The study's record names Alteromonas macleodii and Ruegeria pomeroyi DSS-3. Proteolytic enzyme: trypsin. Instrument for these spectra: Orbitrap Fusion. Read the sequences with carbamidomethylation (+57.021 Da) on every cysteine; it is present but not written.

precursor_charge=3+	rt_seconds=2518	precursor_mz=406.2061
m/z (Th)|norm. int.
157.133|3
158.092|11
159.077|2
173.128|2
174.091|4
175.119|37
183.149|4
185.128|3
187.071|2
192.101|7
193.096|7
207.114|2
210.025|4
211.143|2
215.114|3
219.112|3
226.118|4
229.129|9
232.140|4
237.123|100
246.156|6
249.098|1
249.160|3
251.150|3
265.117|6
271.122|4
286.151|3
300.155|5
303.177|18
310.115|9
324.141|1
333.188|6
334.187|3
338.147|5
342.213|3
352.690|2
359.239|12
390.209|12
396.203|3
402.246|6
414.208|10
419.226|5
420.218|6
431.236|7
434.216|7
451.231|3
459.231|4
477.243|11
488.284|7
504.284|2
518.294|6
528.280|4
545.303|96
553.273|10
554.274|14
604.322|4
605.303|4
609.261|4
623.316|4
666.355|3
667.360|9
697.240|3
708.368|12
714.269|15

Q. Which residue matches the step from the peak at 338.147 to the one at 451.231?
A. It works out to 113.084, which fits leucine or isoleucine (L/I) (residue mass 113.084).

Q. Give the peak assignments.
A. 175.119 y(1) | 246.156 y(2) | 303.177 y(3) | 431.236 y(4) | 338.147 b(3) | 451.231 b(4) | 226.118 b(4)^2 | 623.316 b(6) | 158.092 y(1)-17 | 229.129 y(2)-17 | 286.151 y(3)-17 | 414.208 y(4)-17 | 605.303 b(6)-18

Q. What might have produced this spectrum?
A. AEHLTAYQGAR 0.99
Another precursor seems to contribute: GDHIADMGSTGR (3+, m/z 406.18): 232.140 y(2) | 310.115 b(3) | 333.188 y(3) | 420.218 y(4) | 477.243 y(5) | 609.261 b(6)